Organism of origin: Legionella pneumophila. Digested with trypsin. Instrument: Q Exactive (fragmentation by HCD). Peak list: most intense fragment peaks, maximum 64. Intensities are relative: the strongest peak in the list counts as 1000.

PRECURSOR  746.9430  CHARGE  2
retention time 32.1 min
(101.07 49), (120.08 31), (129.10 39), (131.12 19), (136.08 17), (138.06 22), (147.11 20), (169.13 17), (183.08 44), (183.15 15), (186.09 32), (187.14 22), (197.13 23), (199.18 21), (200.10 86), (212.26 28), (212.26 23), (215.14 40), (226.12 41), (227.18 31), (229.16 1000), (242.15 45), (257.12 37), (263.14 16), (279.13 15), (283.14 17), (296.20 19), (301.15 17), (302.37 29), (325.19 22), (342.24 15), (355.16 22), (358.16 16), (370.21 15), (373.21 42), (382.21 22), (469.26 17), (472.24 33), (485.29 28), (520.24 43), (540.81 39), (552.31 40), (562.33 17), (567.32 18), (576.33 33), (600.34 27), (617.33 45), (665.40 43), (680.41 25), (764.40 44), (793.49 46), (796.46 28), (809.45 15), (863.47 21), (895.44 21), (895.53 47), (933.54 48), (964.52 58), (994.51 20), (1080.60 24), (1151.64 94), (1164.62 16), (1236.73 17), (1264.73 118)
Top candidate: LTQEKPVVGQAIPL (prob. 99%)
Modifications: none
Formula: C68H117N17O20
Mass error: +3.6 ppm
Bond coverage: 8 of 13
Termini: one end was not made by the enzyme
Annotated peaks:
101.07  imm. Q
186.09  internal GQ
187.14  a2+
197.13  b2-H2O+
200.10  internal QA
215.14  b2+
229.16  y2+
257.12  internal GQA
296.20  internal PVV
325.19  b3-H2O+
342.24  y3+
370.21  internal GQAI
472.24  b4+
540.81  b10++
552.31  internal PVVGQA
567.32  b11-H2O++
576.33  b11++
600.34  b5+
796.46  b7+
895.53  b8+
1080.60  b10+
1151.64  b11+
1236.73  a12+
1264.73  b12+